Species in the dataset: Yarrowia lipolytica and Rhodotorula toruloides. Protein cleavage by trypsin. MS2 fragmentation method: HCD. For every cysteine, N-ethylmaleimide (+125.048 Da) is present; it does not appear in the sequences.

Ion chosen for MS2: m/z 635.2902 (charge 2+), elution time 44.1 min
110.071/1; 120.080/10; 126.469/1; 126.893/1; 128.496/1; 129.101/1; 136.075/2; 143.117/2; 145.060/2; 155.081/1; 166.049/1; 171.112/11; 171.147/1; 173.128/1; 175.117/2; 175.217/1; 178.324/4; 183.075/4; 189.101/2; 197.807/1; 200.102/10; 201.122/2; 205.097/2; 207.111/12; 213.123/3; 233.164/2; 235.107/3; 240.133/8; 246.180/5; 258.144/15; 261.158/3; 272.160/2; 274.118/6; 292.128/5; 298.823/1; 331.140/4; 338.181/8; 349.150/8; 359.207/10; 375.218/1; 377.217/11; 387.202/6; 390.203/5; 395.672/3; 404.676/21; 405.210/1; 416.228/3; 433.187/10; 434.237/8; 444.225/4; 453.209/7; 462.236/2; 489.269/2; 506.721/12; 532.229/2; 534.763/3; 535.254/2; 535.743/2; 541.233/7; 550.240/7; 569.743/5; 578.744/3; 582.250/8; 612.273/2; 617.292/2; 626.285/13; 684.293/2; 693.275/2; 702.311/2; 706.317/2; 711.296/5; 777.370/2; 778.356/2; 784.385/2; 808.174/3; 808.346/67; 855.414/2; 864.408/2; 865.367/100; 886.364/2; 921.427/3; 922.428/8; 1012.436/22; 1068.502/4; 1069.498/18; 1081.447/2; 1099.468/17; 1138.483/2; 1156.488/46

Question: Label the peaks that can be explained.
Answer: y(2) +RY at 338.181; y(3) +D at 453.209; y(4) +E at 582.250; y(5) +E at 711.296; y(6) +P at 808.346; y(6)^2 at 404.676; y(7) +G at 865.367; y(7)^2 at 433.187; y(8) +F at 1012.436; y(8)^2 at 506.721; y(9) +S at 1099.468; y(9)^2 at 550.240; y(10) +G at 1156.488; y(10)^2 at 578.744; b(2) +IG at 171.112; b(3) +S at 258.144; b(4) +F at 405.210; b(5) +G at 462.236; y(6)-H2O^2 at 395.672; y(9)-H2O at 1081.447; y(9)-H2O^2 at 541.233; y(10)-H2O at 1138.483; y(10)-H2O^2 at 569.743; b(3)-H2O at 240.133; b(4)-H2O at 387.202; b(5)-H2O at 444.225; b(10)-H2O^2 at 535.743; a(2) at 143.117; a(4) at 377.217; a(5) at 434.237; p-H2O^2 at 626.285; internal GS at 145.060; internal GP at 155.081; internal FG at 205.097; internal SF-CO at 207.111; internal SF at 235.107; internal GSF-H2O at 274.118; internal GSF at 292.128; internal GSFG at 349.150; F immonium at 120.080; Y immonium at 136.075

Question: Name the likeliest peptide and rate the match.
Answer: IGSFGPEEDRY
Conf.: confident

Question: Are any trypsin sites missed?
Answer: The number of missed sites is 1: after R10.

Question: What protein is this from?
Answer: Acetyl-CoA carboxylase (Rt10032_c06g2756, A0A511KED7, Rhodotorula toruloides), residues 1876 to 1886 (shared; other genes: 3).

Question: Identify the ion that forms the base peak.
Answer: m/z 865.367: y(7), the last 7 residues (GPEEDRY), charge 1+.

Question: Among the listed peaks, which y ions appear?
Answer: y2, y3, y4, y5, y6, y7, y8, y9 and y10.